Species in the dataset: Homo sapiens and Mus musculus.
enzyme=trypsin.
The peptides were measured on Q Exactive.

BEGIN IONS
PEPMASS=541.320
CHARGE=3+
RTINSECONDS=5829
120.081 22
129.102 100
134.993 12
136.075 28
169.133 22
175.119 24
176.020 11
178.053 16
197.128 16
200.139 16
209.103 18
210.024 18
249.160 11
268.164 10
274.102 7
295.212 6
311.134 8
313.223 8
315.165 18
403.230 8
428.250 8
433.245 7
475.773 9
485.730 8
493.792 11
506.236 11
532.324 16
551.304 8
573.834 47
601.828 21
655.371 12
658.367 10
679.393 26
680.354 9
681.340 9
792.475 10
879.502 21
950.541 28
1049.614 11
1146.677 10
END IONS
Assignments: 175.119: y1 +R, 532.324: y4 +TQK, 679.393: y5 +F, 792.475: y6 +L, 879.502: y7 +S, 950.541: y8 +A, 475.773: y8^2, 1049.614: y9 +V, 1146.677: y10 +P, 573.834: y10^2, 655.371: y11^2 +Y, 200.139: b2 +AK, 313.223: b3 +L, 295.212: b3-H2O, 169.133: PV-CO internal, 197.128: PV internal, 268.164: PVA internal, 120.081: imm(F), 136.075: imm(Y)
Sequence: AKLYPVASLFTQKR (near certain, 99%)
PTMs: none
Elemental formula: C76H124N20O19
Explained intensity: 51%
Cleavages seen: 10 of 13